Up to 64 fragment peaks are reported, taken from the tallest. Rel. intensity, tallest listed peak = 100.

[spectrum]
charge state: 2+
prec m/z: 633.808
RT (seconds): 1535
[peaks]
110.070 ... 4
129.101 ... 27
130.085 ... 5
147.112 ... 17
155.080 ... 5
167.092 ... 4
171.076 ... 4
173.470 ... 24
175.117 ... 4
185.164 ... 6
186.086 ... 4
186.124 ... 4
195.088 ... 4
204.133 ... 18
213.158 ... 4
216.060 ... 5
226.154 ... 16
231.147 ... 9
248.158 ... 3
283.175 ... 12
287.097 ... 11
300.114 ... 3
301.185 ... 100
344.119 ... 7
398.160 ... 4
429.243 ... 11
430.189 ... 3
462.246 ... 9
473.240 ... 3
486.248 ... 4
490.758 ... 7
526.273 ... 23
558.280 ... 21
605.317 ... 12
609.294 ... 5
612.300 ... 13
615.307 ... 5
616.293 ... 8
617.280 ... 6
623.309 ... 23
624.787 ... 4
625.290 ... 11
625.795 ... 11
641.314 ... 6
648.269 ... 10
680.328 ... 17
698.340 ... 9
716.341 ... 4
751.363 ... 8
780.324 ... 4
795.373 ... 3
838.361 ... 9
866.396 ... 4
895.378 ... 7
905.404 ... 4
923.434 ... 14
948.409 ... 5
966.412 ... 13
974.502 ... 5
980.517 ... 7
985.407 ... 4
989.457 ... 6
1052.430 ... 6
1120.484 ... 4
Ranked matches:
  [+43.0058]-GDAGPKGPDGAPGK - probable
Modifications: carbamylation on the N-terminus | Formula: C52H83N17O20 | Monoisotopic mass: 1265.6000 Da | Explained intensity: 63% | Bonds covered: 10 of 13 | Measured neutral mass: 1265.601 Da | Order not fixed by the main ion series: G1-D2, P5-K6, P8-D9
Ion assignments: 301.185 -> y3, 129.101 -> y1-H2O, 526.273 -> y12^2, 623.309 -> y7-H2O, 204.133 -> y2, 680.328 -> y8-H2O, 147.112 -> y1, 226.154 -> internal-PK, 966.412 -> b11, 283.175 -> y3-H2O, 625.795 -> parent-NH3^2 13C, 625.290 -> parent-NH3^2, 429.243 -> y5, 287.097 -> b3, 838.361 -> b9, 462.246 -> y10^2, 698.340 -> y8, 490.758 -> y11^2, 980.517 -> y11, 895.378 -> b10, 344.119 -> b4, 641.314 -> y7, 948.409 -> b11-H2O, 130.085 -> y1-NH3, 155.080 -> internal-GP, 216.060 -> b2, 1120.484 -> b13, 186.124 -> y2-H2O

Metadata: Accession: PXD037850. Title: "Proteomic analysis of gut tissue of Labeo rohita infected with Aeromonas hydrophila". Origin (species): Labeo rohita. Recorded for this sample: material: intestine tissue; treatment: vehicle (PBS injection); time: 48 hours post infection. Cleaved with trypsin. Precursors were fragmented using HCD; instrument: Orbitrap Fusion.